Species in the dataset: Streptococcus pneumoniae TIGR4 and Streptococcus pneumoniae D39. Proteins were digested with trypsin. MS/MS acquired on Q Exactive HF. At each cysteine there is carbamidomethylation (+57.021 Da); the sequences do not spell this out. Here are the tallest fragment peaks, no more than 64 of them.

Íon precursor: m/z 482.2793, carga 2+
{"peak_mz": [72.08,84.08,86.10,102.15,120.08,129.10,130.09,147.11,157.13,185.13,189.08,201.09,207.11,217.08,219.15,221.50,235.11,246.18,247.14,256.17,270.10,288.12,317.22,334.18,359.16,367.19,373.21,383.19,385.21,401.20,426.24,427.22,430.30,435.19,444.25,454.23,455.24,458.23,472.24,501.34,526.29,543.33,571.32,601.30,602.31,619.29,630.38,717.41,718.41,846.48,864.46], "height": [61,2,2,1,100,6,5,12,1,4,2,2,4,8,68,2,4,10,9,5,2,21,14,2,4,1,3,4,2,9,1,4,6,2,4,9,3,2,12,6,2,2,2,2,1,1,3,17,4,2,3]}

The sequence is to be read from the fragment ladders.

Converting the precursor at m/z 482.2793 (2+) to neutral mass gives 962.544 Da.

Take water plus a proton (19.018) as the start and read the y series from the C-terminus:
y1 147.11: +128.09 = K
y2 246.18: +99.07 = V
y3 317.22: +71.04 = A
y4 430.30: +113.08 = L/I
y5 501.34: +71.04 = A
y6 630.38: +129.04 = E
y7 717.41: +87.03 = S
Step from the last y ion to MH+: 246.14 = a mass that would fit F + V

Take a proton (1.007) as the start and read the b series from the N-terminus:
b2 247.14: +246.13 = a mass that would fit F + V
b3 334.18: +87.04 = S

Result: <gap 246.13>SEALAVK, incomplete where a mass is shown. Mass does not tell L from I, so L stands for either.

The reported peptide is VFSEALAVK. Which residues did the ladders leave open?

Gap 246.13 -> VF (246.137)
Calculated mass 962.544 Da; observed 962.544 Da.

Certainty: secure
Peak labels: imm(V) (72.08), imm(K-17) (84.08), imm(L/I) (86.10), imm(F) (120.08), y(1)-18 (129.10), y(1)-17 (130.09), y(1) (147.11), int(AL-28) (157.13), int(AL) (185.13), int(EA) (201.09), int(FS-28) (207.11), int(SE) (217.08), a(2) (219.15), int(FS) (235.11), y(2) (246.18), b(2) (247.14), int(ALA) (256.17), int(SEA) (288.12), y(3) (317.22), b(3) (334.18), int(SEAL) (401.20), y(4) (430.30), int(FSEA) (435.19), y(5) (501.34), y(6) (630.38), y(7) (717.41), y(8)-18 (846.48)